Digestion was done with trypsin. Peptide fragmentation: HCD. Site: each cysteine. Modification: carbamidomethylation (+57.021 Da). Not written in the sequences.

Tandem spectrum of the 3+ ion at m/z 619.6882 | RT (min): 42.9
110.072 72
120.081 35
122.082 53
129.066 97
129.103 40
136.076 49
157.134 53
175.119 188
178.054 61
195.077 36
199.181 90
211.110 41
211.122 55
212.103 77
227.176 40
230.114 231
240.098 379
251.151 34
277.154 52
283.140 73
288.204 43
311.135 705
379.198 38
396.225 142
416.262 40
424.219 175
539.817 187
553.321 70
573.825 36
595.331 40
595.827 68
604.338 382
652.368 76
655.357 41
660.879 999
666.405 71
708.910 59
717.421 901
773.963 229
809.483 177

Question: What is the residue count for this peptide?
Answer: 15 residues.

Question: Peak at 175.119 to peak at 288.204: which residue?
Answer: Here the gap is 113.085, a match for leucine or isoleucine (L/I) with its residue mass of 113.084.

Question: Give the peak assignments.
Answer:
- imm H, 110.072
- y1, 175.119
- internal-LL-CO, 199.181
- a2, 212.103
- internal-LL, 227.176
- b2, 240.098
- internal-IH, 251.151
- a3, 283.140
- y2, 288.204
- b3, 311.135
- a4, 396.225
- y3, 416.262
- b4, 424.219
- y8++, 539.817
- y4, 553.321
- y9-H2O++, 595.331
- y9-NH3++, 595.827
- y9++, 604.338
- y10-NH3++, 652.368
- y10++, 660.879
- y5, 666.405
- y11-NH3++, 708.910
- y11++, 717.421
- y12++, 773.963
- y13++, 809.483

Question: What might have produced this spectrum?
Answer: {"[Gln->pyro-Glu]-QQALLLEQQRIHQLR": "99%"}

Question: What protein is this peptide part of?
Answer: Histone deacetylase 4 (HDAC4, P56524), residues 592 to 606.

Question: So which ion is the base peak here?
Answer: The peak at m/z 660.879 is y10++: the last 10 residues (LEQQRIHQLR), charge 2+.

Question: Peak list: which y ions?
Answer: y1, y2, y3, y4, y5, y8, y9, y10, y11, y12 and y13.